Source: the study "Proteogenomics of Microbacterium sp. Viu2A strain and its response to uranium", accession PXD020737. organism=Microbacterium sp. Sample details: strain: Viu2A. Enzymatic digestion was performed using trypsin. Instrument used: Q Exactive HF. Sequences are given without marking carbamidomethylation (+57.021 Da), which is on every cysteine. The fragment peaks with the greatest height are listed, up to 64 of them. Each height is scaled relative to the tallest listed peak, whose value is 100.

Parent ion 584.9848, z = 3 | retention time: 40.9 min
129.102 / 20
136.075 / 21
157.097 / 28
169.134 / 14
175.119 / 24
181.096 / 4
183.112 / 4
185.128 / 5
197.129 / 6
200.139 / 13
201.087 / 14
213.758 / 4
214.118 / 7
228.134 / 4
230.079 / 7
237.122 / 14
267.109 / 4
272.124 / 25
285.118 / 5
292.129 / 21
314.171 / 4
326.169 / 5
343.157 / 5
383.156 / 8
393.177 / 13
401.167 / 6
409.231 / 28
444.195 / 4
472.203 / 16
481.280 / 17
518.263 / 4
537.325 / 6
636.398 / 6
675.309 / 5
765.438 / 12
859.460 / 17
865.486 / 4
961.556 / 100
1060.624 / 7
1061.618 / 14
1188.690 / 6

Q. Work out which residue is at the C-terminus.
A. Arginine (R).

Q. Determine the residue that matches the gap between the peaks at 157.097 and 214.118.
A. The observed gap, 57.021, agrees with the residue mass of glycine (G), 57.021.

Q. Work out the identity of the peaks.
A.
a2+	129.102
imm. Y	136.075
b2+	157.097
internal VP-CO	169.134
y1+	175.119
internal VP	197.129
internal QV-CO	200.139
b3+	214.118
internal QV	228.134
internal YQ	292.129
internal PVE	326.169
internal TYQ	393.177
y3+	409.231
y8++	481.280
y4+	537.325
y5+	636.398
b7-H2O+	675.309
y6+	765.438
y8+	961.556
y9+	1060.624
y10+	1188.690

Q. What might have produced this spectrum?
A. VGGSTYQVPVEVKPHR (99%)